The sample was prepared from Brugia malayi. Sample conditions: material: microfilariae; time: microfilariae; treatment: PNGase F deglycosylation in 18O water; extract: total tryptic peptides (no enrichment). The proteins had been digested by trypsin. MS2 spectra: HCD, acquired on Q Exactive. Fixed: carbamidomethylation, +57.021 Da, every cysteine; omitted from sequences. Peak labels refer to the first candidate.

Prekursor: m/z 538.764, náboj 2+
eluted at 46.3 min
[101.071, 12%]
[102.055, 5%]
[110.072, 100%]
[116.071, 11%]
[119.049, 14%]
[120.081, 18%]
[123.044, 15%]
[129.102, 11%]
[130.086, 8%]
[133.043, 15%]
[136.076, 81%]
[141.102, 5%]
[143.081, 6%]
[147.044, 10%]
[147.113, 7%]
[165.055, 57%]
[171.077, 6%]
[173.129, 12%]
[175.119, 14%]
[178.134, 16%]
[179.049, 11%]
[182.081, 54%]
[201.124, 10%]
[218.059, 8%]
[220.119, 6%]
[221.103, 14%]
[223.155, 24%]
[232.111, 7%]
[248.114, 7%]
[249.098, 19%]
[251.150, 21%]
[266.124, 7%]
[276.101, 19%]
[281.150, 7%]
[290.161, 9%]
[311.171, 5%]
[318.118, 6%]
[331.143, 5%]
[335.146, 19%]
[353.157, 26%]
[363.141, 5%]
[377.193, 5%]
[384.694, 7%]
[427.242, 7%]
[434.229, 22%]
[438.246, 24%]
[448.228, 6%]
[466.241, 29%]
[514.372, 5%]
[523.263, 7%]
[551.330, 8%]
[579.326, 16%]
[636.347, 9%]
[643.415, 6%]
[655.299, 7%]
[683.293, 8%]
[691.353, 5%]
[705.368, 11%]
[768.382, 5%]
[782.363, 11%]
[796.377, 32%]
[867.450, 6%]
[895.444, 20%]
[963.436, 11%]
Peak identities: y1 182.081, y2 281.150, y8 963.436, b2 201.124, b4 466.241, b5 579.326, b6 636.347, b7 796.377, b8 895.444, b8++ 448.228, b3-H2O 311.171, a2 173.129, a4 438.246, a5 551.330, a7 768.382, a8 867.450, int. GC 218.059, int. HI-CO 223.155, int. HI 251.150, int. QH 266.124, int. IGC 331.143, int. SQH-H2O 335.146, int. SQH 353.157, Imm-Q 101.071, Imm-H 110.072, Imm-C(cam) 133.043, Imm-Y 136.076
Putative peptide: ISQHIGCVY
Posterior probability: 99%
Modifications: only the fixed ones | Monoisotopic mass: 1075.5121 Da | Matched intensity: 58% | Backbone bonds with an ion: 7 of 8 | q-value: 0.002 | Peptide ends: one end was not made by the enzyme | Residues the ladder does not order: Q3-H4